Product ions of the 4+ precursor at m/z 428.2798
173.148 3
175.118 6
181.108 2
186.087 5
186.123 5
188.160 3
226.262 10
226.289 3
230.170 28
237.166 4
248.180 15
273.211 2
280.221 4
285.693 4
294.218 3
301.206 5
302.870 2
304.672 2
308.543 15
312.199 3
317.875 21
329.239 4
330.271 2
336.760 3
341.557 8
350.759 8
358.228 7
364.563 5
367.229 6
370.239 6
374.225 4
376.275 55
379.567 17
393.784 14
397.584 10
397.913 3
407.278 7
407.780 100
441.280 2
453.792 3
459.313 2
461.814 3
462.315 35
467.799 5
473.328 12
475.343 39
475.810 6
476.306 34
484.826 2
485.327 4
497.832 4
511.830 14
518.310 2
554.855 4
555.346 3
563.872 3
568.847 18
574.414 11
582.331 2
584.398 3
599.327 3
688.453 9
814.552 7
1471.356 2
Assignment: (tmt)-K(tmt)LNHANVVK(tmt) - very strong
Modified residues: a TMT 6/10/11-plex tag on the N-terminus, a TMT 6/10/11-plex tag on K1 and a TMT 6/10/11-plex tag on K9
Chemical formula: C69[13C]12H139N18[15N]3O18
Mass error: -1.1 ppm
Bonds covered: 8 of 8
Peak annotations: {"y1": 376.275, "y2": 475.343, "y3": 574.414, "y4": 688.453, "b1++": 294.218, "b2++": 350.759, "b3": 814.552, "b3++": 407.780, "b4++": 476.306, "b4+++": 317.875, "b5++": 511.830, "b5+++": 341.557, "b6++": 568.847, "b6+++": 379.567, "b4-NH3++": 467.799, "int AN": 186.087, "whole tag": 230.170}

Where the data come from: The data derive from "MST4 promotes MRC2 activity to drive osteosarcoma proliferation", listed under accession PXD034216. Sample from Homo sapiens. Experimental condition: strain: SaOS-2; material: osteosarcoma cells; tmt mix: MST4 overexpression and empty vector control, three replicates each. Protease for the digest: trypsin. Data were collected with HCD fragmentation on Orbitrap Fusion.